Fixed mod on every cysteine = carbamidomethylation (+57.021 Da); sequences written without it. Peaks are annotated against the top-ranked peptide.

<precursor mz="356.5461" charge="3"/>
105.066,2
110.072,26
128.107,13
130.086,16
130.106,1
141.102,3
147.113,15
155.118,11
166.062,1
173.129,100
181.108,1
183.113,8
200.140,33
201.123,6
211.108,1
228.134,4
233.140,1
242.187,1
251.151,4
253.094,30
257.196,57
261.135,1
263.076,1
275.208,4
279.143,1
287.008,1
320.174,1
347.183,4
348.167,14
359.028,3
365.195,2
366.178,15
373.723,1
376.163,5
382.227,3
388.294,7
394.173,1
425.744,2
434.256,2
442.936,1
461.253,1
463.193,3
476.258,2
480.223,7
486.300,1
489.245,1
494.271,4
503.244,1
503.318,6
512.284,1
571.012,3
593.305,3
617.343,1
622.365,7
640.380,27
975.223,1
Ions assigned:
| m/z | ion |
|---|---|
| 147.113 | y1 |
| 275.208 | y2 |
| 388.294 | y3 |
| 503.318 | y4 |
| 640.380 | y5 |
| 434.256 | y7++ |
| 201.123 | b2 |
| 130.086 | y1-NH3 |
| 257.196 | y2-H2O |
| 622.365 | y5-H2O |
| 425.744 | y7-NH3++ |
| 183.113 | b2-H2O |
| 173.129 | a2 |
| 200.140 | internal-IN-CO |
| 228.134 | internal-IN |
| 242.187 | internal-LK |
| 251.151 | internal-IH |
| 253.094 | internal-HD |
| 365.195 | internal-NIH |
| 366.178 | internal-IHD |
| 480.223 | internal-NIHD |
| 494.271 | internal-HDLK |
| 110.072 | H immonium |
First choice: SINIHDLKK (confident)
Formula: C47H82N14O14
Calculated mass: 1066.6135 Da
Precursor mass error: +2.8 ppm
Intensity explained: 80%
Bond coverage: 6 of 8
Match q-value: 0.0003
Protein: 2',3'-cyclic-nucleotide 2'-phosphodiesterase/3'-nucleotidase (HMPREF9195_00555, A0AA87TFS9)
Measured neutral mass: 1066.616 Da
Residues the ladder does not order: S1-I2, N3-I4

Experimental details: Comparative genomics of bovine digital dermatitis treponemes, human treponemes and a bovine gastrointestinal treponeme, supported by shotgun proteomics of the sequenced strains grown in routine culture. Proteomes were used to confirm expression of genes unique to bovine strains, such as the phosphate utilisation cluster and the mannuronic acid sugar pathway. Recorded for this sample: material: cell pellet. Enzyme: trypsin. Spectra from Q Exactive.